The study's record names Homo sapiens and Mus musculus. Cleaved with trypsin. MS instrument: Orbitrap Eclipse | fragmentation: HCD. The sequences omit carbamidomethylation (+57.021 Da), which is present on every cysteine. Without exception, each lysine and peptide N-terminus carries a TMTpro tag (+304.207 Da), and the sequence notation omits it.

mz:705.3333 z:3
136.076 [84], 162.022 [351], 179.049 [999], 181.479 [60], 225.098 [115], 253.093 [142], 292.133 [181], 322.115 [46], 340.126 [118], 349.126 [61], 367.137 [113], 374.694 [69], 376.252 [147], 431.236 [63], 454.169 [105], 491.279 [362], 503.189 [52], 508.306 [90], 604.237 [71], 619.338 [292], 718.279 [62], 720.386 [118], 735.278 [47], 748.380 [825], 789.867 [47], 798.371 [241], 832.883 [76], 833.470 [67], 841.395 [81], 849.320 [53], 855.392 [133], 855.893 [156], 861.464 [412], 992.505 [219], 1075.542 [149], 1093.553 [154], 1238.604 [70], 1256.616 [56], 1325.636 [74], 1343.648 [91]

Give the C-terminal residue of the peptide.
Cysteine (C)

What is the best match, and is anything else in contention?
ADQELMTYSHDNIIC [firm, 99%]

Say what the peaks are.
179.049 [y1], 292.133 [y2], 376.252 [b1], 491.279 [b2], 619.338 [b3], 748.380 [b4], 861.464 [b5], 992.505 [b6], 1093.553 [b7], 1256.616 [b8], 1343.648 [b9], 798.371 [b11 2+], 855.392 [b12 2+], 1075.542 [b7-H2O], 1238.604 [b8-H2O], 1325.636 [b9-H2O], 720.386 [a4], 833.470 [a5], 225.098 [internal SH], 253.093 [internal HD], 322.115 [internal SHD-H2O], 340.126 [internal SHD], 367.137 [internal HDN], 454.169 [internal SHDN], 503.189 [internal YSHD], 136.076 [imm Y], 855.893 [b12 2+ isotope]

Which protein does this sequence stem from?
Guanine nucleotide-binding protein G(I)/G(S)/G(T) subunit beta-1 (GNB1, P62873, Homo sapiens), residues 257 to 271 (shared; other genes: 1).

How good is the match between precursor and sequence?
0.0 ppm, based on a calculated m/z of 705.3333.

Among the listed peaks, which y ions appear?
y1 and y2.